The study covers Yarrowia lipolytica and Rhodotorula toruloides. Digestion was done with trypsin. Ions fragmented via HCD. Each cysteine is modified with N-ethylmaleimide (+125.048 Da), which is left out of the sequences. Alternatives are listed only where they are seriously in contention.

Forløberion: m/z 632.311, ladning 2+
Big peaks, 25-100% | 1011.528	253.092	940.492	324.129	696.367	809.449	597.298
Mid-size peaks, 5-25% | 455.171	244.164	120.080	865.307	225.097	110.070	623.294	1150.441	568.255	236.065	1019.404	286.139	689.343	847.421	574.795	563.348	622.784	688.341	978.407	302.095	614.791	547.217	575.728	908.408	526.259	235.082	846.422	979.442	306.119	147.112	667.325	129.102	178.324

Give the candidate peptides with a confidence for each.
DHAMLVATYSR
Chance of being right: 0.99

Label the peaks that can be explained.
Imm-H (110.070), a2 (225.097), b2-H2O (235.082), b2 (253.092), b3-H2O (306.119), b3 (324.129), b4 (455.171), y4 (526.259), b5 (568.255), y10++ (574.795), y5 (597.298), b6 (667.325), y6 (696.367), y7 (809.449), y8 (940.492), y9 (1011.528)

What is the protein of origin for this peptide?
rRNA 2'-O-methyltransferase fibrillarin (Rt10032_c24g6686, A0A511KQN1, Rhodotorula toruloides), residues 327 to 337; number of other genes with the same peptide: 2.

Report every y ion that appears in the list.
y4, y5, y6, y7, y8, y9 and y10.